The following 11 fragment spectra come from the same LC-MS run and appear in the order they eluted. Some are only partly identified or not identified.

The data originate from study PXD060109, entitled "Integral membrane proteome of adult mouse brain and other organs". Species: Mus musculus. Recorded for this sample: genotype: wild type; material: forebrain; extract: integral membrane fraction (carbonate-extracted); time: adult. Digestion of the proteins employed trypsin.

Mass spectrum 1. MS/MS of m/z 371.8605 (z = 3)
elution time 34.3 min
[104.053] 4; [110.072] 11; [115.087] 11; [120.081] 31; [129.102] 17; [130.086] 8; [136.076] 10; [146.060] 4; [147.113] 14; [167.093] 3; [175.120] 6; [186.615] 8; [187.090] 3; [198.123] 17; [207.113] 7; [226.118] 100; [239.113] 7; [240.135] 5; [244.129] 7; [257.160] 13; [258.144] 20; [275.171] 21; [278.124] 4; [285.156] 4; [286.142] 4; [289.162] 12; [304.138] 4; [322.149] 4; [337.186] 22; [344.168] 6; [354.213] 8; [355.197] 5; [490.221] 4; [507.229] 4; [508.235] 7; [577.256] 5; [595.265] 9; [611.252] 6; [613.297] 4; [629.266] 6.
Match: TT[Dehydrated]HYGSLPQK, 40%; else T[Dehydrated]THYGSLPQK, 40%
Source protein: Myelin basic protein (Mbp, P04370)
Protein's organism: Mus musculus
Neutral mass: 1112.560 Da
Peak annotations (first sequence):
275.171: y2
258.144: y2-NH3
129.102: y1-H2O
147.113: y1
257.160: y2-H2O
110.072: immonium H
136.076: immonium Y
354.213: y3-H2O
130.086: y1-NH3
186.615: y3++
629.266: b6
611.252: b6-H2O
355.197: y3-NH3
322.149: b3
304.138: b3-H2O

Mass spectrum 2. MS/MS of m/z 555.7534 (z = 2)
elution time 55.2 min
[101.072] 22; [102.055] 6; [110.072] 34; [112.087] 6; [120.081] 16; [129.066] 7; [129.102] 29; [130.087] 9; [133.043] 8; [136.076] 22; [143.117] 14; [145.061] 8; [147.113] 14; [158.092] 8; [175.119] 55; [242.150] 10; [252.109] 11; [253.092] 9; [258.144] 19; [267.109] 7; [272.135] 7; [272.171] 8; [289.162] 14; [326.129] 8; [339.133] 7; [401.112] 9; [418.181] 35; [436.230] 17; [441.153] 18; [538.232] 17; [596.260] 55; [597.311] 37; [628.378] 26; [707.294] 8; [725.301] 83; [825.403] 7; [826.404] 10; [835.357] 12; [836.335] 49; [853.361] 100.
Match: SGIQEC[Carbamidomethyl]FNR, 99%
Mods: carbamidomethylation on C6
Elemental formula: C45H71N15O16S
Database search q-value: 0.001
Source protein: Guanine nucleotide-binding protein G(o) subunit alpha (Gnao1, P18872)
Protein's organism: Mus musculus
Neutral mass: 1109.492 Da
Residues whose order the peaks leave open: S1-G2
Peak annotations:
853.361: y6
725.301: y5
175.119: y1
596.260: y4
836.335: y6-NH3
418.181: y6-H2O++
101.072: immonium Q
258.144: b3
436.230: y3
120.081: immonium F
289.162: y2
835.357: y6-H2O
242.150: int(IQ)
158.092: y1-NH3
133.043: immonium C(cam)
145.061: b2
707.294: y5-H2O
272.135: y2-NH3
112.087: immonium R-NH3
102.055: immonium E

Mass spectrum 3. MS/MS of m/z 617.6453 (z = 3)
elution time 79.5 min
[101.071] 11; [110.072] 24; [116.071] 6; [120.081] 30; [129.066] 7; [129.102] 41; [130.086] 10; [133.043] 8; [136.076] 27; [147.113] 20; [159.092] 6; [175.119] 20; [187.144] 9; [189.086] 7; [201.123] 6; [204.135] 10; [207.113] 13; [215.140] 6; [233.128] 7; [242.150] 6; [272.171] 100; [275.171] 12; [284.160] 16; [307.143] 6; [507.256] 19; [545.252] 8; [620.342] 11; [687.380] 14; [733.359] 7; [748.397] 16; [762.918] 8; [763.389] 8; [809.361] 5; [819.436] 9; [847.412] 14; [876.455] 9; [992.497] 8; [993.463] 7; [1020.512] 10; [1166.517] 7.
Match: [Formyl]-EIVHIQAGQC[Carbamidomethyl]GNQIGAK, 45%; else [Formyl]-EIVHLQAGQC[Carbamidomethyl]GNQIGAK, 45%
Neutral mass: 1849.914 Da
Peak annotations (first sequence):
129.102: y1-H2O
110.072: immonium H
147.113: y1
507.256: b4
748.397: b6
687.380: y7
847.412: y8
275.171: y3
620.342: b5
101.071: immonium Q
130.086: y1-NH3
819.436: b7
876.455: b8
133.043: immonium C(cam)
242.150: int(IGA)
201.123: y2-NH3

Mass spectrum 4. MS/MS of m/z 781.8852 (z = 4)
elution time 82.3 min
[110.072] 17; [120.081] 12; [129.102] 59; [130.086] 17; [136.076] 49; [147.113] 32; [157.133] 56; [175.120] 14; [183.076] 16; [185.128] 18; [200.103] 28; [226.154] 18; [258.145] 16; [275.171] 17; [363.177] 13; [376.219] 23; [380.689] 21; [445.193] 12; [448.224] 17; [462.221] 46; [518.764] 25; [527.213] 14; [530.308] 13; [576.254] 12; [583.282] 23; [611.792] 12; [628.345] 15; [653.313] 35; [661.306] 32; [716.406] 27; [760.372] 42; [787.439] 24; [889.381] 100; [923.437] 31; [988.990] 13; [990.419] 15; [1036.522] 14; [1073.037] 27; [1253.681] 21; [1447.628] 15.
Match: ALSDHHVYLEGTLLKPNM[Oxidation]VTPGHAC[Trioxidation]TQK, 65%; else ALSDHHVYLEGTLLKP[Oxidation]NMVTPGHAC[Trioxidation]TQK, 20%
Neutral mass: 3123.512 Da
Peak annotations (first sequence):
889.381: y8
129.102: y1-H2O
157.133: a2
136.076: immonium Y
462.221: b8++
760.372: b7
653.313: b12-H2O++
661.306: b6
147.113: y1
923.437: b8
518.764: b9++
376.219: y3
583.282: b10++
380.689: b7++
185.128: b2
226.154: int(KP)
130.086: y1-NH3
110.072: immonium H
275.171: y2
258.145: y2-NH3
1447.628: y13
1036.522: b9
527.213: y4
363.177: int(PGHA)
611.792: b11++
445.193: y8++

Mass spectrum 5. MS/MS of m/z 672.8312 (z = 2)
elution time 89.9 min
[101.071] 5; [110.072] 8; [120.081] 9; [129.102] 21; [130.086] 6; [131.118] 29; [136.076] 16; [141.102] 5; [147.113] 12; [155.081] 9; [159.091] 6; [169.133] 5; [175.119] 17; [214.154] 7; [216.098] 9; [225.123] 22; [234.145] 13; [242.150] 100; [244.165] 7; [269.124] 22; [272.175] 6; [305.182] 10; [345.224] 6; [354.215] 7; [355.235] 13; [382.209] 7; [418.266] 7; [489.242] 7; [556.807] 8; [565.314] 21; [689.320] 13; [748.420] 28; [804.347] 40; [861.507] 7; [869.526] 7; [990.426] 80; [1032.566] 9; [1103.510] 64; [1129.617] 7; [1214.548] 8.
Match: LQIWDT[Formyl]AGQER, 75%; else LQLWDT[Formyl]AGQER, 10%
Neutral mass: 1343.648 Da
Peak annotations (first sequence):
242.150: b2
990.426: y8
1103.510: y9
804.347: y7
225.123: b2-NH3
175.119: y1
689.320: y6
355.235: b3
1214.548: y10-NH3
214.154: a2
489.242: y4
159.091: immonium W
101.071: immonium Q

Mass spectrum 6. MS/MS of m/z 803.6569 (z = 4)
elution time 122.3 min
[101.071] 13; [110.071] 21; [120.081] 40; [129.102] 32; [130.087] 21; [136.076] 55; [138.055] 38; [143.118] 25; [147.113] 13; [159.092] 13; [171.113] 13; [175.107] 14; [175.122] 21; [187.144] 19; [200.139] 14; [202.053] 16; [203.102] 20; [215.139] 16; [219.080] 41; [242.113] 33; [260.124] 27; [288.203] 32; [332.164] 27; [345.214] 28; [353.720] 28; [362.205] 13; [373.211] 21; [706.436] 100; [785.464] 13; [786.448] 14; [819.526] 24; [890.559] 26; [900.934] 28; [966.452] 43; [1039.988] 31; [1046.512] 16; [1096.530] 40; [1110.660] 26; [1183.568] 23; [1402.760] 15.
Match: TTGIVMDS[Formyl]GDGVTHTVPIYEGYALPHAILR, 20%; else TTGIVMDSGDGVTHT[Formyl]VPIYEGYALPHAILR, 10%; else TTGIVMDSGDGVT[Formyl]HTVPIYEGYALPHAILR, 10%
Neutral mass: 3210.598 Da
Peak annotations (first sequence):
706.436: y6
136.076: immonium Y
242.113: b3-H2O
288.203: y2
345.214: y6-NH3++
353.720: y6++
260.124: b3
1110.660: y10
890.559: y8
143.118: int(GI-CO)
819.526: y7
110.071: immonium H
175.122: y1
373.211: b4
203.102: b2
1402.760: y12
175.107: a2
171.113: int(GI)

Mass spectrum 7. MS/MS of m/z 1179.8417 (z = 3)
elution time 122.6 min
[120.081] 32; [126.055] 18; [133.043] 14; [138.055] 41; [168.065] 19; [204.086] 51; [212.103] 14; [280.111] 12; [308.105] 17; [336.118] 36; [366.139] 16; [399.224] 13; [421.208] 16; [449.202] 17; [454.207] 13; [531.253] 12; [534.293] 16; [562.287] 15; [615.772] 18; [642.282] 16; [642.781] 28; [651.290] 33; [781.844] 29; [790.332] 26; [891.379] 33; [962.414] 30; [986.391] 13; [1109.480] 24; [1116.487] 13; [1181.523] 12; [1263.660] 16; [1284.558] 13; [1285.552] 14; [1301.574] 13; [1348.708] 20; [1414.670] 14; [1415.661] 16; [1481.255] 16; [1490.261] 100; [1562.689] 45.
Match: no confident match
Neutral mass: 3536.503 Da

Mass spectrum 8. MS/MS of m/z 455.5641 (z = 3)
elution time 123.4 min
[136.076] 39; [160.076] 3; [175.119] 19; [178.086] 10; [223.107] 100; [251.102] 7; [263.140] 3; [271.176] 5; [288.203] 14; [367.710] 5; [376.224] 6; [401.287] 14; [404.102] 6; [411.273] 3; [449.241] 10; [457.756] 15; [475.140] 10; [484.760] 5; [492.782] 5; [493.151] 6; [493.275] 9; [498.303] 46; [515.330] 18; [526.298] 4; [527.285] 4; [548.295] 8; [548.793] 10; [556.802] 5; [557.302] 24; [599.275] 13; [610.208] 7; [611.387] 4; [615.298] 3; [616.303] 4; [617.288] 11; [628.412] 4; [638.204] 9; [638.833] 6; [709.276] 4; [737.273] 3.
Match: SYEAYVLNIIR with an aluminium ion in place of three protons (+23.958 Da) (unlocalised), 90%
Source protein: Sodium/potassium-transporting ATPase subunit beta-1 (Atp1b1, P14094)
Protein's organism: Mus musculus
Neutral mass: 1363.670 Da
Peak annotations:
223.107: a2
498.303: y4-NH3
136.076: immonium Y
175.119: y1
515.330: y4
288.203: y2
401.287: y3
548.793: y9-H2O++
475.140: b4
638.204: b5
251.102: b2
610.208: a5
376.224: int(YVL)
404.102: b3
271.176: y2-NH3
709.276: a6
628.412: y5
611.387: y5-NH3
737.273: b6
263.140: int(YV)

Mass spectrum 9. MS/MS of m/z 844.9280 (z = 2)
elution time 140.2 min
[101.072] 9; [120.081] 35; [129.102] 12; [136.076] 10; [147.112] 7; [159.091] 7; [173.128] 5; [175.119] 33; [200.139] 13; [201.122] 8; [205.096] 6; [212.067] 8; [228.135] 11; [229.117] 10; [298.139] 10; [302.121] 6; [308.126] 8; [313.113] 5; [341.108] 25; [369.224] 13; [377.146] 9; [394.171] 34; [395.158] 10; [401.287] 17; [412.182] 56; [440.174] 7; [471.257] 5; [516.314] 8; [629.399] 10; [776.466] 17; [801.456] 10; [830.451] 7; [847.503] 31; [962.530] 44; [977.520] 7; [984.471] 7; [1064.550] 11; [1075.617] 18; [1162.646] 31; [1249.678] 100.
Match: ND[Dehydrated]EVSSLDAFLDLIR, 80%; else NDE[Dehydrated]VSSLDAFLDLIR, 5%
Source protein: Excitatory amino acid transporter 2 (Slc1a2, P43006)
Protein's organism: Mus musculus
Neutral mass: 1687.841 Da
Peak annotations (first sequence):
1249.678: y11
412.182: a4
962.530: y8
120.081: immonium F
175.119: y1
847.503: y7
1162.646: y10
341.108: b3
1075.617: y9
401.287: y3
776.466: y6
629.399: y5
229.117: int(EV)
201.122: int(SL)
516.314: y4
212.067: b2
440.174: b4
173.128: int(SL-CO)
313.113: a3

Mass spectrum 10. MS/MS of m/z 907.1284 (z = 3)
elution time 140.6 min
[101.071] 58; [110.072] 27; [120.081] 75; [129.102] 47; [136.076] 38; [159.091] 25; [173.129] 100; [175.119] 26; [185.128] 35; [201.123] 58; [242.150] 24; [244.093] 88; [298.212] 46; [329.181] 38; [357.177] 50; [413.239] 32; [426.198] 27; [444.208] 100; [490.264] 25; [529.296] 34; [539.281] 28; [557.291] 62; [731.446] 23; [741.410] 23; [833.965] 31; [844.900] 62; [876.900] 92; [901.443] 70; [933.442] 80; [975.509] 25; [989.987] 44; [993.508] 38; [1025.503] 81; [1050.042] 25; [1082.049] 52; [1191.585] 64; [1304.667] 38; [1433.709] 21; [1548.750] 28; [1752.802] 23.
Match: SLQDIIAILGM[Oxidation]DELSEEDKLTVS[Formyl]R, 60%; else SLQDIIAILGM[Oxidation]DELSEEDKLT[Formyl]VSR, 30%
Source protein: ATP synthase F(1) complex catalytic subunit beta, mitochondrial (Atp5f1b, P56480)
Protein's organism: Mus musculus
Neutral mass: 2718.363 Da
Peak annotations (first sequence):
173.129: a2
444.208: b4
876.900: y15++
244.093: int(QD)
1025.503: y18++
933.442: y16++
901.443: y16-CH4SO++
1191.585: y10
844.900: y15-CH4SO++
557.291: b5
101.071: immonium Q
201.123: b2
1082.049: y19++
357.177: int(LQD)
298.212: int(IIA)
989.987: y17++
329.181: b3
1304.667: y11
993.508: y18-CH4SO++
185.128: int(IA)
529.296: a5
413.239: int(DIIA)
539.281: b5-H2O
1548.750: y13
426.198: b4-H2O
175.119: y1
1050.042: y19-CH4SO++
975.509: y8
490.264: y4
242.150: int(LQ)
741.410: b7
731.446: y6
1752.802: y15
1433.709: y12

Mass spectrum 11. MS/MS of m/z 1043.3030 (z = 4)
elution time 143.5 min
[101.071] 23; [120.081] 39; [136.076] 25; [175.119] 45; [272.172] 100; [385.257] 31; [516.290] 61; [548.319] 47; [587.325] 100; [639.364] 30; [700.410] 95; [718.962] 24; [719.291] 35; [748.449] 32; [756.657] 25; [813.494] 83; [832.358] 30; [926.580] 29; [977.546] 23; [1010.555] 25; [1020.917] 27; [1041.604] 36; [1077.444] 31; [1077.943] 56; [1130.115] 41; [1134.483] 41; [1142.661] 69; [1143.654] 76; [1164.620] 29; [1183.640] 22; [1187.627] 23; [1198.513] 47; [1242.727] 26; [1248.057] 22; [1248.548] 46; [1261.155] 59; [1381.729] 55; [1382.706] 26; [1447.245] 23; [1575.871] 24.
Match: [Formyl]-TGKPLSVELGPGIMGAIFDGIQRPLSDISSQTQSIYIPR, 15%; else TGK[Formyl]PLSVELGPGIMGAIFDGIQRPLSDISSQTQSIYIPR, 15%
Neutral mass: 4169.183 Da
Peak annotations (first sequence):
272.172: y2
1261.155: y22++
1381.729: y25++
548.319: y4
175.119: y1
1130.115: y20++
120.081: immonium F
748.449: y6
385.257: y3
639.364: b13++
1164.620: b12
1010.555: b10
136.076: immonium Y
977.546: y8
1187.627: y21++
101.071: immonium Q
1447.245: y26++
1183.640: b23++